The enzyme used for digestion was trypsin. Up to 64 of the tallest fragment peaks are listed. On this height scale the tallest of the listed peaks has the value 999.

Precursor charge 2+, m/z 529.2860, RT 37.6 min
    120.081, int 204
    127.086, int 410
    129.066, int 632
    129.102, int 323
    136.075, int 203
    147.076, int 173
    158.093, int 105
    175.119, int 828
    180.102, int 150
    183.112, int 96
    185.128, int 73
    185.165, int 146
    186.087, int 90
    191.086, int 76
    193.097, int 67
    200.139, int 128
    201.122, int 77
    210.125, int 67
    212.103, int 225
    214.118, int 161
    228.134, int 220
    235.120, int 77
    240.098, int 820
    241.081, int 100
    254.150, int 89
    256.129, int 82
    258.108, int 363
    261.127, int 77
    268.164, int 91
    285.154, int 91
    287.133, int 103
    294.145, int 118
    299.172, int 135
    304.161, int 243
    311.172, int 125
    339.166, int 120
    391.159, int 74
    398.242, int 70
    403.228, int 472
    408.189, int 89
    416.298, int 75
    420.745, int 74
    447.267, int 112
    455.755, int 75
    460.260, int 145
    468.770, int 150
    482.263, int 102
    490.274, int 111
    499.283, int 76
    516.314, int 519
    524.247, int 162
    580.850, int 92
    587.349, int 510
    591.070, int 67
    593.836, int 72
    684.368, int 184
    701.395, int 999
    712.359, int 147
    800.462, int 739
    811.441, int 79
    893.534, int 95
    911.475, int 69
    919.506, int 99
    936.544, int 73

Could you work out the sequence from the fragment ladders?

Precursor at m/z 529.2860 and 2+, hence neutral mass 1056.557 Da.

y ions in order from the C-terminus, measured from water plus a proton (19.018):
y1 175.119: +156.101 = R
y2 304.161: +129.042 = E
y3 403.228: +99.067 = V
y4 516.314: +113.086 = L/I
y5 587.349: +71.035 = A
y6 701.395: +114.046 = N
y7 800.462: +99.067 = V
From the last y ion up to MH+: 257.10 = perhaps A + W, or E + Q (order unknown)

The steps fix <gap 257.10>VNALVER, where a mass stands for residues that they leave open. Read L as L or I.

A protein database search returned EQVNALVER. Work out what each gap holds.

EQ accounts for the 257.10 gap (calc. 257.101).
Calculated mass 1056.556 Da; observed 1056.557 Da.

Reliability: confident
Peak identities: y6 (701.395); y1 (175.119); b2-18 (240.098); y7 (800.462); y4 (516.314); y5 (587.349); y3 (403.228); b2 (258.108); y2 (304.161); QV internal (228.134); y6-17 (684.368); b5-18 (524.247); VN internal (214.118); NAL internal (299.172); QV-28 internal (200.139); b3-18 (339.166); y1-17 (158.093); y2-17 (287.133); b2-17 (241.081); VNA internal (285.154); NA internal (186.087); y4-17 (499.283); y8-18^2 (455.755); AL internal (185.128); VNAL internal (398.242)